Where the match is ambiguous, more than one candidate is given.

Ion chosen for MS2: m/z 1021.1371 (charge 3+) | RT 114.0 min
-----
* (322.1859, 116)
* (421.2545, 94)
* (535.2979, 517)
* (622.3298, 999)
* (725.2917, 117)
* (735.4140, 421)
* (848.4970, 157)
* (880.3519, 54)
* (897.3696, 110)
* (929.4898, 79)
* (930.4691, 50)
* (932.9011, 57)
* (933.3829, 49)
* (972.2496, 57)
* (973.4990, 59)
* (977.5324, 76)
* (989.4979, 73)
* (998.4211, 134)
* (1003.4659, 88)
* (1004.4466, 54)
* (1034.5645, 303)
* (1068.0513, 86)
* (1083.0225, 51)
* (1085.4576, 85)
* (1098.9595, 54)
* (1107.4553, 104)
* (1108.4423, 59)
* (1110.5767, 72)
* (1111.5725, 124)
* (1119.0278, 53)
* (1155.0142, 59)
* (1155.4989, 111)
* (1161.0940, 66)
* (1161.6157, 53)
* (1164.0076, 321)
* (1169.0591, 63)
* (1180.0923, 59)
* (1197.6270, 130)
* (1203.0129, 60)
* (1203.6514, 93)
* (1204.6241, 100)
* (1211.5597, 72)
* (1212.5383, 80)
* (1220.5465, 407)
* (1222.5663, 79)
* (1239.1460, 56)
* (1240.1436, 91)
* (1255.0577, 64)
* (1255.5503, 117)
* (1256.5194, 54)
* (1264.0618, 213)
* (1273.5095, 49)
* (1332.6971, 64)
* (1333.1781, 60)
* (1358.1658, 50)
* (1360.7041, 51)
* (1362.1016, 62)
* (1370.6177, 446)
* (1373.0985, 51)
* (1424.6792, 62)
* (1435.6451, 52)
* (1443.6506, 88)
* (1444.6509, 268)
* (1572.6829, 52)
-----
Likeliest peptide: QMSTNYTATSSTGLQ[Deamidated]EYYGEILSNVFR
Match confidence: 95%
Mods: deamidation on Q15; Calculated mass: 3060.4022 Da; Mass error: -4.2 ppm; Intensity explained: 46%; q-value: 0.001; Order taken from the database: Q1-Y6, T7-A8, S11-L14, F26-R27
What each peak is:
622.3298	y5
535.2979	y4
735.4140	y6
1034.5645	y9
848.4970	y7
998.4211	b9
1197.6270	y10
725.2917	b6
322.1859	y2
897.3696	b8
421.2545	y3
1443.6506	b14
1085.4576	b10
977.5324	y8
1169.0591	y21^2
1256.5194	b12-NH3
880.3519	b8-NH3
1572.6829	b15
1083.0225	y19^2
1360.7041	y11

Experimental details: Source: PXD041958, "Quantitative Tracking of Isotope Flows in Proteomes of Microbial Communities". The sample: organism: acid mine drainage microbial community; material: biofilm; time: time point 0; setting: laboratory bioreactor, 40 °C, aerobic. Protein digestion was performed with trypsin. Spectra were recorded on LTQ Orbitrap Velos using CID fragmentation.